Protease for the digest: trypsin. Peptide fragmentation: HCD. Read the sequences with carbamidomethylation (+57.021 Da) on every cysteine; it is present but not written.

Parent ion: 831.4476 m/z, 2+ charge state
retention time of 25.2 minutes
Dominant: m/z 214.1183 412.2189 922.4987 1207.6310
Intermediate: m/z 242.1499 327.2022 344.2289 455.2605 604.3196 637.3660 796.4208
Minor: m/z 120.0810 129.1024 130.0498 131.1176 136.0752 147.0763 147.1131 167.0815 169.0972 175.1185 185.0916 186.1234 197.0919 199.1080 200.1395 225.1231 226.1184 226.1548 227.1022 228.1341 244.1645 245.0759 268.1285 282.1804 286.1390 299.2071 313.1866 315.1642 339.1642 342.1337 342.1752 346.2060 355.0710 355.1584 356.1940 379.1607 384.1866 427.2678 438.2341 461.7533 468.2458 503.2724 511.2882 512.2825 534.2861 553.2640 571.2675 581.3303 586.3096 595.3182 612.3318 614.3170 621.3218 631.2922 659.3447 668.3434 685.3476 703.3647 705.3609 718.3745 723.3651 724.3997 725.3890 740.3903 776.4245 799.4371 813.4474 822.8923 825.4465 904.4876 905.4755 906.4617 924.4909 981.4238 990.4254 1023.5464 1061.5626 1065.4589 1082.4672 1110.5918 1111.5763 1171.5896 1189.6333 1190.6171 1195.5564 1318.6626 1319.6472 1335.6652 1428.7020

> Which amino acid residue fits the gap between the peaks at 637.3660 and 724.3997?
A gap of 87.0337 fits serine (S), residue mass 87.0320.

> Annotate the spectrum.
{"y1 +Q": 147.0763, "y3 +PA": 315.1642, "y4 +P": 412.2189, "y6 +PK": 637.3660, "y7 +S": 724.3997, "y8 +T": 825.4465, "y9 +P": 922.4987, "y9++": 461.7533, "y10 +T": 1023.5464, "y12 +PS": 1207.6310, "y12++": 604.3196, "y13++ +Q": 668.3434, "b2 +VN": 214.1183, "b3 +I": 327.2022, "b4 +Q": 455.2605, "b7 +PST": 740.3903, "y1-NH3": 130.0498, "y9-H2O": 904.4876, "y9-NH3": 905.4755, "y10-H2O++": 503.2724, "y12-H2O++": 595.3182, "y13-NH3": 1318.6626, "y13-H2O++": 659.3447, "b2-NH3": 197.0919, "b4-NH3": 438.2341, "b7-NH3": 723.3651, "a2": 186.1234, "a3": 299.2071, "a4": 427.2678, "int(PS-H2O)": 167.0815, "int(PA)": 169.0972, "int(PS)": 185.0916, "int(TP)": 199.1080, "int(NI-CO)": 200.1395, "int(QP)": 226.1184, "int(PK)": 226.1548, "int(NI)": 228.1341, "int(IQ)": 242.1499, "int(PST-H2O)": 268.1285, "int(PST)": 286.1390, "int(SPK)": 313.1866, "int(NIQ)": 356.1940, "int(PTSPK)": 511.2882, "int(PSTPTS)": 571.2675}

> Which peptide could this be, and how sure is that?
* VNIQPSTPTSPKPPAQ - 99%

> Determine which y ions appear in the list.
y1, y3, y4, y6, y7, y8, y9, y10, y12 and y13.

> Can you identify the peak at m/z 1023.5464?
The ion observed at m/z 1023.5464 is y10. It represents the last 10 residues (TPTSPKPPAQ), charge 1+.